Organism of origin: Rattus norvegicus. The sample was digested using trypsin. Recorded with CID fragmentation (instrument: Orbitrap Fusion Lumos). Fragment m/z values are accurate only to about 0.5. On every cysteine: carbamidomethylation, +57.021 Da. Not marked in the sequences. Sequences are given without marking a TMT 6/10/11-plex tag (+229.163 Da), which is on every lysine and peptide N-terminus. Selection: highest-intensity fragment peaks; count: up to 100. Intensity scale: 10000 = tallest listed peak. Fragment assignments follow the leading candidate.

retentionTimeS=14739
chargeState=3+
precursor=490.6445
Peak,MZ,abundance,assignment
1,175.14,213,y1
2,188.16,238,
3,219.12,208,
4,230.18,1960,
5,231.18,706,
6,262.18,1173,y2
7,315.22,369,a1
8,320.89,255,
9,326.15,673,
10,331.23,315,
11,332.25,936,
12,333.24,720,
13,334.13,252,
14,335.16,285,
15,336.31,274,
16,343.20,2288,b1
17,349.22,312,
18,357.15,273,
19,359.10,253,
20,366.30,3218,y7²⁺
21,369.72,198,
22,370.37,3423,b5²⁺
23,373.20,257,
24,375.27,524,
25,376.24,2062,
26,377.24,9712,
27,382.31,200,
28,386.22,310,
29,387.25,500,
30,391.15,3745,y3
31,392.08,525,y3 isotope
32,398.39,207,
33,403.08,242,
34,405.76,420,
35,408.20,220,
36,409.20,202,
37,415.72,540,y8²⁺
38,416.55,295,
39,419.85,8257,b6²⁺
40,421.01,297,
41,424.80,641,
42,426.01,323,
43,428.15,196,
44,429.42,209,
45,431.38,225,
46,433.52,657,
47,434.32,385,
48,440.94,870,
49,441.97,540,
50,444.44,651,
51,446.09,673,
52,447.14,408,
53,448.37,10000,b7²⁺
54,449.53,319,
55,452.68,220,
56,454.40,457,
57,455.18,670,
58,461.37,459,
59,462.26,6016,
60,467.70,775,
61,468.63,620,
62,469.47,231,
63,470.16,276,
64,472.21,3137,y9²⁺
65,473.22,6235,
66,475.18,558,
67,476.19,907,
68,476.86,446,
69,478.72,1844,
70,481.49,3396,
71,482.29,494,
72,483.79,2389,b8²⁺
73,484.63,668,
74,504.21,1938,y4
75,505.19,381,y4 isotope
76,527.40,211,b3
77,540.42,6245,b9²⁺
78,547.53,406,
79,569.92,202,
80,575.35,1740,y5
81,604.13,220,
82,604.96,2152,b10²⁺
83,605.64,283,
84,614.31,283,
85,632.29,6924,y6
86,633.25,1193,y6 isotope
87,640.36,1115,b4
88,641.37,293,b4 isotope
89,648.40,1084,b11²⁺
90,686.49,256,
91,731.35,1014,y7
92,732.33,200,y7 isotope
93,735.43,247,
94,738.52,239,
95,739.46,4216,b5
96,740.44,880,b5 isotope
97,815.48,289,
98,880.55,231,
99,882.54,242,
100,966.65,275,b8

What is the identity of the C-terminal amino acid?
R (arginine).

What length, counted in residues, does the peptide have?
12 residues long.

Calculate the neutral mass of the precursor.
Using (m/z − 1.00728) × 3, the mass is 1468.912 Da.

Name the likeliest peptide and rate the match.
LIALVVGALESR
P(correct): 99%